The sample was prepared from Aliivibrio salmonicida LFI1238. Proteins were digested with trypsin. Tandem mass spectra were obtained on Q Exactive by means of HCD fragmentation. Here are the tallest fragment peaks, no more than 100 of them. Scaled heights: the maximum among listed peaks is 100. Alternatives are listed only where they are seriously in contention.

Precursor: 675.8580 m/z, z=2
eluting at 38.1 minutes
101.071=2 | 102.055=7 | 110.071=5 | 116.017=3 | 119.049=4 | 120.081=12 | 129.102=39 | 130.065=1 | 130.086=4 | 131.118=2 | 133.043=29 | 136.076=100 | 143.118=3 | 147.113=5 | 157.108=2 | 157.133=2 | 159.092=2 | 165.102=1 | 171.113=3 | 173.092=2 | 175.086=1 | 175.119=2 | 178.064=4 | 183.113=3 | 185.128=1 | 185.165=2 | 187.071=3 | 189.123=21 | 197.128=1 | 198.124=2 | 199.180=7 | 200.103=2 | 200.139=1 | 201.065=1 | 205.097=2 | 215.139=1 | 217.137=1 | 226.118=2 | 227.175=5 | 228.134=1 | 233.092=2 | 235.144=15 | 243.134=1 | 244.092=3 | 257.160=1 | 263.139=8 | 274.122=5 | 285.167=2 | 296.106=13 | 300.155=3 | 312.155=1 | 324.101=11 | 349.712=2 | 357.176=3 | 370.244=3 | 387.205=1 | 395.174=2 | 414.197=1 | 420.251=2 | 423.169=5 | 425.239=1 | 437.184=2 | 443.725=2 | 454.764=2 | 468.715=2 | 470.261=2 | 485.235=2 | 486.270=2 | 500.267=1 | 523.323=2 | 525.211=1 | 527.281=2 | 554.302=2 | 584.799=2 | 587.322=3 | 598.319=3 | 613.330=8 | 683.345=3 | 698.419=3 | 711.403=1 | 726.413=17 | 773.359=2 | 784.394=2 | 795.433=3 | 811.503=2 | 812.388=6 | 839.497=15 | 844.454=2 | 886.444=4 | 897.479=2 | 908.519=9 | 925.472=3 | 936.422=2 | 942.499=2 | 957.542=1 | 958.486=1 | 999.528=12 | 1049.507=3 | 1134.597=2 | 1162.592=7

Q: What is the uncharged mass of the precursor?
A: Neutral mass = 2 × (m/z − 1.00728) = 1349.701 Da.

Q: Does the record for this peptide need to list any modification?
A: Yes, it bears carbamidomethylation on C10.

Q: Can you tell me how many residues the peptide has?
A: The peptide is 13 residues long.

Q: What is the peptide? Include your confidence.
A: KAGLGGEIIC(+57.02)YVA
Probability: 99%

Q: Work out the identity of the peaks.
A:
136.08	immonium Y
133.04	immonium C(cam)
189.12	y2
726.41	b8
839.50	b9
999.53	b10
613.33	b7
1162.59	b11
102.06	immonium E
423.17	internal-C(+57.02)YV
698.42	a8
244.09	internal-GGE
357.18	internal-LGGE
183.11	b2-NH3
300.16	internal-GEI
171.11	y2-H2O
370.24	b4
811.50	a9
420.25	b9²⁺
437.18	internal-IC(+57.02)Y
1134.60	a11
387.21	internal-IIC(+57.02)
200.14	b2
500.27	b10²⁺
257.16	b3
228.13	internal-GLG

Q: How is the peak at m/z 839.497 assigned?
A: The signal at m/z 839.497 corresponds to b9, namely the first 9 residues (KAGLGGEII), charge 1+.

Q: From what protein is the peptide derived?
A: Small ribosomal subunit protein uS8 (rpsH, B6EPT9), residues 118 to 130.

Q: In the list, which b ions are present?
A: b2, b3, b4, b7, b8, b9, b10 and b11.

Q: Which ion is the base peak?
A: The ion observed at m/z 136.076 is immonium Y. It represents the immonium ion of tyrosine.